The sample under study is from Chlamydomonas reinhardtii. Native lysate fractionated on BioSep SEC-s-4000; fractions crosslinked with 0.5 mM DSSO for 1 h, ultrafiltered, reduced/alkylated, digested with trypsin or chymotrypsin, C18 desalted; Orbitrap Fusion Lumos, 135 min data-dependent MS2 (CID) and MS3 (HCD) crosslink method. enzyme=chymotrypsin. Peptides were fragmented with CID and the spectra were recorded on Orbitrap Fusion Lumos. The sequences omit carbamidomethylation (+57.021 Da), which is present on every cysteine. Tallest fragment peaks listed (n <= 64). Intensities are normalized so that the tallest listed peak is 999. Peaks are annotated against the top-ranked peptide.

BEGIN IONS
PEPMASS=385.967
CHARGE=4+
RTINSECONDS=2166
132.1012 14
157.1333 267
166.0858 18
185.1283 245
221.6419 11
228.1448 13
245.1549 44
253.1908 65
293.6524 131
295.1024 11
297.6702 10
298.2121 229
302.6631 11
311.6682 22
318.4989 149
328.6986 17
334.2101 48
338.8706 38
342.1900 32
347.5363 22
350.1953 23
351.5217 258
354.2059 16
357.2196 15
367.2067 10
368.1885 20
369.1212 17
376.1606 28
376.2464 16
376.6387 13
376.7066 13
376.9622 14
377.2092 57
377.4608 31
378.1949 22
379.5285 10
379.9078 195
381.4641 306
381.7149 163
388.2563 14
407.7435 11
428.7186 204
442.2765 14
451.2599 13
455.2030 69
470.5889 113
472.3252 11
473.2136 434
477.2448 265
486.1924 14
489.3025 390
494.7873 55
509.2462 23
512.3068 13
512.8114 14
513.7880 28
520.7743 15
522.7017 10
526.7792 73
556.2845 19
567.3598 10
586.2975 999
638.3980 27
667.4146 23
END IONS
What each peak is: y1 +L (132.1012), y3 +QK (388.2563), y4 +T (489.3025), y4++ (245.1549), b4 (509.2462), b5++ +I (311.6682), b7++ +SF (428.7186), b8++ +P (477.2448), b8+++ (318.4989), b9++ +V (526.7792), b9+++ (351.5217), b12+++ +TQK (470.5889), y6-H2O (667.4146), y6-H2O++ (334.2101), y7-H2O++ (407.7435), y8-H2O++ (451.2599), b5-H2O++ (302.6631), parent-H2O++++ (381.4641), parent-H2O++++ isotope (381.7149)
Candidates:
  HNEKISFPVTQKL (prob. 99%)
Molecular formula: C70H113N19O20 | Calculated monoisotopic mass: 1539.8409 Da | Intensity explained: 39% | Bond coverage: 7 of 12 | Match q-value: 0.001 | Source protein: 60S ribosomal protein L18a (CHLRE_01g047750v5, A8HN50) | Organism: Chlamydomonas reinhardtii | Order taken from the database: H1-K4, S6-F7, Q11-K12